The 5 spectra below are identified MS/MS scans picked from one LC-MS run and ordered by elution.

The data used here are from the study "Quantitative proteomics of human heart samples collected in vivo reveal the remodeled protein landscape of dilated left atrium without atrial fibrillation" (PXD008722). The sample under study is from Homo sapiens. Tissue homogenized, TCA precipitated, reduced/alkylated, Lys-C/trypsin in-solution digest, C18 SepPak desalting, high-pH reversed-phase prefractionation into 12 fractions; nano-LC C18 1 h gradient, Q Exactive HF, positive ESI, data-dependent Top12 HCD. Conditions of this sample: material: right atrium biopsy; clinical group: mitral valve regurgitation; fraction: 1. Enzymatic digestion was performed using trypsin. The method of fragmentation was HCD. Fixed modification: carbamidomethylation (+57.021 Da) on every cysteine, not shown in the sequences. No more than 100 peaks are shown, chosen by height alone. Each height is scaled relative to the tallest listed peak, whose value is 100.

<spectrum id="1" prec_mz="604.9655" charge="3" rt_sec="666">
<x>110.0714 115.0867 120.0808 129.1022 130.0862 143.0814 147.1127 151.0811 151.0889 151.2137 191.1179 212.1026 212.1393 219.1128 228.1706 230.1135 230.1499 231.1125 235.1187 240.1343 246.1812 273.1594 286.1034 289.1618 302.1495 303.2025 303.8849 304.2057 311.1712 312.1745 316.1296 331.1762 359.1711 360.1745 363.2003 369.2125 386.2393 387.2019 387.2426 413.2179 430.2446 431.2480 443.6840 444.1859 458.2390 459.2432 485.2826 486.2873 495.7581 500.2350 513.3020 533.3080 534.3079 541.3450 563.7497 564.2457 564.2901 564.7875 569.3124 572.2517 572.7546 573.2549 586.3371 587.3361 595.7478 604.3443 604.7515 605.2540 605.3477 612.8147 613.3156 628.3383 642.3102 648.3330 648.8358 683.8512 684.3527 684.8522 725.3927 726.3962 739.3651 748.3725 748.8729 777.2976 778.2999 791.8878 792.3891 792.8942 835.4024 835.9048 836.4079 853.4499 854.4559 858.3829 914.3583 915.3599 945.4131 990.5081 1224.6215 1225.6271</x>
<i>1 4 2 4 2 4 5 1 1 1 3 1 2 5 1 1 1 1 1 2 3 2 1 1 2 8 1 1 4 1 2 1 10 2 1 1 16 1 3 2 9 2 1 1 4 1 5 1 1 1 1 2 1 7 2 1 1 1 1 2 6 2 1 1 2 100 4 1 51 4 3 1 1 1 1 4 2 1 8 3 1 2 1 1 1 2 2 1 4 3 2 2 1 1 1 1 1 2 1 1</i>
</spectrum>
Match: AASSEAAPHHQPPLENR selected as M+1
Confidence in the match: 99%
Formula: C76H118N26O26 | Cleavages seen: 12 of 16 | Precursor neutral mass: 1811.875 Da (M+1 peak)
Identified fragments: {"725.3927": "y6", "835.4024": "y15++", "612.8147": "y10++", "115.0867": "a2", "683.8512": "y12++", "143.0814": "b2", "835.9048": "y15++ M+1", "613.3156": "y10++ M+1", "726.3962": "y6 M+1", "791.8878": "y14++", "684.3527": "y12++ M+1", "853.4499": "y7", "792.3891": "y14++ M+1", "990.5081": "y8", "748.3725": "y13++", "836.4079": "y15++ M+2", "240.1343": "int AAP", "748.8729": "y13++ M+1", "648.3330": "y11++", "363.2003": "y6++", "495.7581": "y8++", "289.1618": "y2", "564.2901": "y9++", "110.0714": "immonium H", "1224.6215": "y10", "628.3383": "y5", "648.8358": "y11++ M+1", "684.8522": "y12++ M+2", "854.4559": "y7 M+1", "792.8942": "y14++ M+2", "1225.6271": "y10 M+1", "230.1135": "b3", "739.3651": "y13-H2O++", "564.7875": "y9++ M+1", "500.2350": "int PHHQ", "212.1026": "b3-H2O"}

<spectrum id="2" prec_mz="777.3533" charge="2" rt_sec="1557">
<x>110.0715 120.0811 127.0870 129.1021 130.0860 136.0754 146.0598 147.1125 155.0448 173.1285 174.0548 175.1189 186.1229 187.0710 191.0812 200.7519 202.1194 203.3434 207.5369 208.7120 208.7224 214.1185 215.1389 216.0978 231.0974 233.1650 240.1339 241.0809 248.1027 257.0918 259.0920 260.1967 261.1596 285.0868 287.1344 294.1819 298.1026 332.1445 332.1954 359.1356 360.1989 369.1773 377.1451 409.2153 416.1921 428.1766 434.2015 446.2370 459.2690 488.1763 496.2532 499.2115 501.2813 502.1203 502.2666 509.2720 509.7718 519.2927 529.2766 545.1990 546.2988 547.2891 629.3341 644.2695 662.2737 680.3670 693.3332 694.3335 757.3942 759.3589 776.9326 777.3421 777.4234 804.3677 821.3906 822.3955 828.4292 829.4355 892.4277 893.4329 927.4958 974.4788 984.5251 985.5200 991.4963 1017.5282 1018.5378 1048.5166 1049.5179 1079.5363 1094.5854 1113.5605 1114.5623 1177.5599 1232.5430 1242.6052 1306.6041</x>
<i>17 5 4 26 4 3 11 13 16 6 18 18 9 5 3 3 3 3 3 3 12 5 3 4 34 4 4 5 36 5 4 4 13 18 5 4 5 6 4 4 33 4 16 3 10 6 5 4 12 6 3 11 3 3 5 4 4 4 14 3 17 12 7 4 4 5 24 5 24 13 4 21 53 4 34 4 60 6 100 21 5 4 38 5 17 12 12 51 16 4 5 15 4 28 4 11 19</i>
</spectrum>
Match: GW(kyn)EEGVAQM(ox)SVGQR
Confidence in the match: 90%
Formula: C63H100N20O24S | Cleavages seen: 11 of 13 | Precursor neutral mass: 1552.692 Da
Identified fragments: {"892.4277": "y8", "828.4292": "y8-CH4SO", "1048.5166": "y10", "984.5251": "y10-CH4SO", "248.1027": "b2", "821.3906": "y7", "231.0974": "int EE-CO", "360.1989": "y3", "1177.5599": "y11", "757.3942": "y7-CH4SO", "693.3332": "y6", "893.4329": "y8 M+1", "1306.6041": "y12", "175.1189": "y1", "546.2988": "y5", "991.4963": "y9", "377.1451": "b3", "1049.5179": "y10 M+1", "1113.5605": "y11-CH4SO", "529.2766": "y5-NH3", "459.2690": "y4", "1242.6052": "y12-CH4SO", "629.3341": "y6-CH4SO", "829.4355": "y8-CH4SO M+1", "488.1763": "b4-H2O", "985.5200": "y10-CH4SO M+1", "187.0710": "int EG", "241.0809": "int EE-H2O", "927.4958": "y9-CH4SO", "694.3335": "y6 M+1", "359.1356": "b3-H2O", "644.2695": "b6-H2O", "259.0920": "int EE", "662.2737": "b6", "822.3955": "y7 M+1", "804.3677": "y7-NH3", "974.4788": "y9-NH3", "1114.5623": "y11-CH4SO M+1", "545.1990": "b5-H2O", "496.2532": "y9++"}

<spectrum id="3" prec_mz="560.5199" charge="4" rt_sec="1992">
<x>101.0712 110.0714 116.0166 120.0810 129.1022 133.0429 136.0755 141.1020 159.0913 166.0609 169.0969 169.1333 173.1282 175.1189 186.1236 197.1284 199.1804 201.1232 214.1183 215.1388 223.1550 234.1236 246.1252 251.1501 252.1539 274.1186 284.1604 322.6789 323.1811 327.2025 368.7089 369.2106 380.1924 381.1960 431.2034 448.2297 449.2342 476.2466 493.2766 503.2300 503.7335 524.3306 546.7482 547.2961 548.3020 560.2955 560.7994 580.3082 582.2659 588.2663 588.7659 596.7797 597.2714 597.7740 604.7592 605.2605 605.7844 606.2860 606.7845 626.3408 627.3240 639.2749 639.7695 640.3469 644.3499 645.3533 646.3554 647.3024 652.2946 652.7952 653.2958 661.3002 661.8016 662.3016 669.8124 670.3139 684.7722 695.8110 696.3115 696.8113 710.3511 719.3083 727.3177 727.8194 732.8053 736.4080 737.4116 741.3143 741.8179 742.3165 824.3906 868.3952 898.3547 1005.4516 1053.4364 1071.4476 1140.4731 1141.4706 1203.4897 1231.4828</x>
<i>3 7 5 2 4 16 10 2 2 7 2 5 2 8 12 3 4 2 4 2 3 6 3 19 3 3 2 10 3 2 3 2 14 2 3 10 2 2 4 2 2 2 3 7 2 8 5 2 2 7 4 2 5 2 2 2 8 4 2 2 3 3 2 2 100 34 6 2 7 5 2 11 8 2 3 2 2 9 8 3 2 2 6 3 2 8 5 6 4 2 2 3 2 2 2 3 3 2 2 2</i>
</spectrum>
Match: IHEISCGAHSTQCIPVSWR selected as M+1
Confidence in the match: 99%
Formula: C95H148N30O29S2 | Cleavages seen: 14 of 18 | Precursor neutral mass: 2238.050 Da (M+1 peak)
Identified fragments: {"644.3499": "y5", "645.3533": "y5 M+1", "251.1501": "b2", "133.0429": "immonium C(cam)", "380.1924": "b3", "661.3002": "b12++", "448.2297": "y3", "322.6789": "y5++", "661.8016": "b12++ M+1", "175.1189": "y1", "547.2961": "y4", "588.2663": "b11-H2O++", "652.2946": "b12-H2O++", "110.0714": "immonium H", "646.3554": "y5 M+2", "741.3143": "b13++", "597.2714": "b11++", "652.7952": "b12-H2O++ M+1", "169.1333": "int PV-CO", "493.2766": "b4", "741.8179": "b13++ M+1", "588.7659": "b11-H2O++ M+1", "627.3240": "y5-NH3", "101.0712": "immonium Q", "197.1284": "int PV", "546.7482": "b10++", "223.1550": "a2", "323.1811": "y5++ M+1", "868.3952": "b8", "246.1252": "int SW-CO", "252.1539": "b2 M+1", "431.2034": "y3-NH3", "274.1186": "int SW", "742.3165": "b13++ M+2", "173.1282": "int IS-CO", "548.3020": "y4 M+1", "662.3016": "b12++ M+2", "597.7740": "b11++ M+1", "201.1232": "int IS", "503.2300": "b9++", "381.1960": "b3 M+1", "159.0913": "immonium W", "284.1604": "int PVS", "626.3408": "y5-H2O", "580.3082": "b5", "449.2342": "y3 M+1", "503.7335": "b9++ M+1", "1005.4516": "b9", "653.2958": "b12-H2O++ M+2", "732.8053": "b13-NH3++"}

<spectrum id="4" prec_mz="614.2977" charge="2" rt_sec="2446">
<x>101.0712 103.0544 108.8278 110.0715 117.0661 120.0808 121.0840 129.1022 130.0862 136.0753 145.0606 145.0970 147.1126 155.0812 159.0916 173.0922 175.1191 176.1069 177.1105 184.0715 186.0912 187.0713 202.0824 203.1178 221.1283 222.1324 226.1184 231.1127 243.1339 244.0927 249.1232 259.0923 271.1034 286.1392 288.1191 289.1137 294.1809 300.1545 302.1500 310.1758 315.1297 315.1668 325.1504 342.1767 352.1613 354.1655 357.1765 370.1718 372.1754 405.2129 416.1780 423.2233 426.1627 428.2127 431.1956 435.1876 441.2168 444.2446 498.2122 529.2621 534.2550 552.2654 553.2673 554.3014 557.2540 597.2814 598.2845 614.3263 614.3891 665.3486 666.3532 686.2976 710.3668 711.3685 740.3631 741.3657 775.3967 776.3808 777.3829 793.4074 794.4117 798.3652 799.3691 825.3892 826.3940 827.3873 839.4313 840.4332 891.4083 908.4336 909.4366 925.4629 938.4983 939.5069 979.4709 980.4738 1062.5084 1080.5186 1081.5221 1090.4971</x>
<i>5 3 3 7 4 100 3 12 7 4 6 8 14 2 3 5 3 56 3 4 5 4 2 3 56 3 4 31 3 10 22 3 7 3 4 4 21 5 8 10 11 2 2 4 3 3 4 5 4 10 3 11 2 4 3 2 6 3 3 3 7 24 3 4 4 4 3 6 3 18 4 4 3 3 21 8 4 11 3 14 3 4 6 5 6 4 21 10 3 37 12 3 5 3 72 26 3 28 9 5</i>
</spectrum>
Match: FTADQIEEFK
Confidence in the match: 99%
Formula: C56H82N12O19 | Cleavages seen: 9 of 9 | Precursor neutral mass: 1226.581 Da | Cleavage: one end was not made by the enzyme
Identified fragments: {"120.0808": "immonium F", "979.4709": "y8", "221.1283": "a2", "908.4336": "y7", "231.1127": "b2-H2O", "1080.5186": "y9", "980.4738": "y8 M+1", "552.2654": "y4", "249.1232": "b2", "294.1809": "y2", "665.3486": "y5", "147.1126": "y1", "793.4074": "y6", "129.1022": "y1-H2O", "909.4366": "y7 M+1", "776.3808": "y6-NH3", "423.2233": "y3", "315.1297": "int ADQ", "244.0927": "int DQ", "405.2129": "y3-H2O", "1081.5221": "y9 M+1", "145.0970": "int TA-CO", "302.1500": "b3-H2O", "130.0862": "y1-NH3", "534.2550": "y4-H2O", "101.0712": "immonium Q", "173.0922": "int TA", "187.0713": "int AD", "428.2127": "int ADQI", "775.3967": "y6-H2O", "372.1754": "int IEE", "666.3532": "y5 M+1", "288.1191": "int TAD", "357.1765": "int DQI", "794.4117": "y6 M+1", "222.1324": "a2 M+1", "259.0923": "int EE", "121.0840": "immonium F M+1", "553.2673": "y4 M+1", "777.3829": "y6-NH3 M+1", "416.1780": "int TADQ", "243.1339": "int IE", "1062.5084": "y9-H2O", "891.4083": "y7-NH3", "354.1655": "int IEE-H2O", "435.1876": "b4", "155.0812": "int TA-H2O"}

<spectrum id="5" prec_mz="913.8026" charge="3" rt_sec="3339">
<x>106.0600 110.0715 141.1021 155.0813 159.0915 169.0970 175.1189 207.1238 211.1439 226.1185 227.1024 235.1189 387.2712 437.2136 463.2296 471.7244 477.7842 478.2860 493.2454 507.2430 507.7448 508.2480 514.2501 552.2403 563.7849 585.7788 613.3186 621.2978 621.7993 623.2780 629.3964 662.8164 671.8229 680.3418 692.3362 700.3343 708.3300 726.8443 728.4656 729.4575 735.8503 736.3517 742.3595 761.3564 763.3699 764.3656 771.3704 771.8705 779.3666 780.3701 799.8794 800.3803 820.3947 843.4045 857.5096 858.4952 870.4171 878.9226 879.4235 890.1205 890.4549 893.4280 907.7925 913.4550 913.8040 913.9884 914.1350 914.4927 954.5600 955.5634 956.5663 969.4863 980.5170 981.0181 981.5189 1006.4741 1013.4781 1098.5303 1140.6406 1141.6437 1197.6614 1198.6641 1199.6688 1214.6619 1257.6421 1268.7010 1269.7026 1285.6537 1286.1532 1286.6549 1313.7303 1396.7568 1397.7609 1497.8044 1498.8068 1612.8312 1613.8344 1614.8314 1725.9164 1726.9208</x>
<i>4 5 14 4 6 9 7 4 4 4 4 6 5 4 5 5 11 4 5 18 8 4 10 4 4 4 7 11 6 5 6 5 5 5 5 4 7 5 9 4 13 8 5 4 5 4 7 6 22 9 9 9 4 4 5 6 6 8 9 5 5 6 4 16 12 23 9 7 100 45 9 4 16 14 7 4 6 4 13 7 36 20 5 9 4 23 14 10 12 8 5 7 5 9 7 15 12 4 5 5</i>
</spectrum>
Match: APGPGGADGVPHIDTQAGWPEVLELVR selected as M+1
Confidence in the match: 95%
Formula: C122H188N34O38 | Cleavages seen: 18 of 26 | Precursor neutral mass: 2738.386 Da (M+1 peak)
Identified fragments: {"954.5600": "y8", "955.5634": "y8 M+1", "1197.6614": "y10", "1268.7010": "y11", "779.3666": "b10", "1198.6641": "y10 M+1", "507.2430": "b12++", "980.5170": "y17++", "1612.8312": "y14", "981.0181": "y17++ M+1", "1269.7026": "y11 M+1", "141.1021": "a2", "735.8503": "b16++", "1140.6406": "y9", "1613.8344": "y14 M+1", "1286.1532": "y25++ M+1", "477.7842": "y8++", "621.2978": "b14++", "1285.6537": "y25++", "1497.8044": "y13", "728.4656": "y6", "169.0970": "b2", "800.3803": "b18++ M+1", "956.5663": "y8 M+2", "780.3701": "b10 M+1", "799.8794": "b18++", "1286.6549": "y25++ M+2", "507.7448": "b12++ M+1", "736.3517": "b16++ M+1", "1396.7568": "y12", "1141.6437": "y9 M+1", "1498.8068": "y13 M+1", "981.5189": "y17++ M+2", "175.1189": "y1", "771.3704": "b17++", "1013.4781": "b12", "771.8705": "b17++ M+1", "235.1189": "int PH", "159.0915": "immonium W", "629.3964": "y5", "621.7993": "b14++ M+1", "662.8164": "b15-H2O++", "1725.9164": "y15", "1199.6688": "y10 M+2", "726.8443": "b16-H2O++", "463.2296": "int PHID", "671.8229": "b15++", "1397.7609": "y12 M+1", "857.5096": "y7", "623.2780": "b8", "692.3362": "int PHIDTQ", "387.2712": "y3", "110.0715": "immonium H", "1726.9208": "y15 M+1", "155.0813": "int PG", "437.2136": "b6", "478.2860": "y8++ M+1", "508.2480": "b12++ M+2", "563.7849": "b13++", "1614.8314": "y14 M+2", "226.1185": "b3", "907.7925": "precursor-NH3+++", "207.1238": "int PH-CO", "227.1024": "int PE", "761.3564": "b10-H2O"}